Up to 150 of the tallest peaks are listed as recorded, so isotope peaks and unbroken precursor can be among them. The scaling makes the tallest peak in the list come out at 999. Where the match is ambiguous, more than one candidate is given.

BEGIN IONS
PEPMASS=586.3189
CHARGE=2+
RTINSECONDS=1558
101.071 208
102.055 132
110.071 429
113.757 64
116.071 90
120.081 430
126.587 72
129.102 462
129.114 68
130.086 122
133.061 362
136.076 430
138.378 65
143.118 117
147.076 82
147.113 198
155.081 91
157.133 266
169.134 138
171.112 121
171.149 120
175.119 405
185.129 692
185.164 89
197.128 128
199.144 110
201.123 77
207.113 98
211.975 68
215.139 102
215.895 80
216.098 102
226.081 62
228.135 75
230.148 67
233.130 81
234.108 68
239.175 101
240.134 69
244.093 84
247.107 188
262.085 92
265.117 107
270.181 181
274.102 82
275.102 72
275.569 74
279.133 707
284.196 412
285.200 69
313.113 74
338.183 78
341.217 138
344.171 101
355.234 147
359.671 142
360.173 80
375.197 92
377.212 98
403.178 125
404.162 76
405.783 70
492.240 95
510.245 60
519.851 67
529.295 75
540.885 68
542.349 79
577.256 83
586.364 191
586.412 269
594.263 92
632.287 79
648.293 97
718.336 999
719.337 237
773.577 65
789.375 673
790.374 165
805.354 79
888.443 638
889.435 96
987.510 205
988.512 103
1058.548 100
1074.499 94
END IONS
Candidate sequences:
#1 IAVVAPEDTTR - 0.99
Molecular formula: C50H86N14O18
Cleavages seen: 8 of 10
Taxon: Mycobacterium tuberculosis
Cleavage: one end was not made by the enzyme
Order not shown by the fragments: P6-E7
Peak assignments:
718.336  y6
185.129  b2
789.375  y7
888.443  y8
284.196  b3
175.119  y1
157.133  a2
719.337  y6+i
987.510  y9
270.181  internal AVV
790.374  y7+i
359.671  y6^2
341.217  internal AVVA
102.055  E immonium
988.512  y9+i
1058.548  y10
377.212  y3
492.240  y4
360.173  y6^2+i
285.200  b3+i
129.114  R immonium

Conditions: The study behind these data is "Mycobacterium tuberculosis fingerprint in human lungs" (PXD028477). The study's record names Homo sapiens and Mycobacterium tuberculosis H37Rv. Conditions of this sample: material: exhaled breath condensate; extract: total protein, trypsin digest. Digestion enzyme: trypsin. Recorded on Q Exactive HF-X.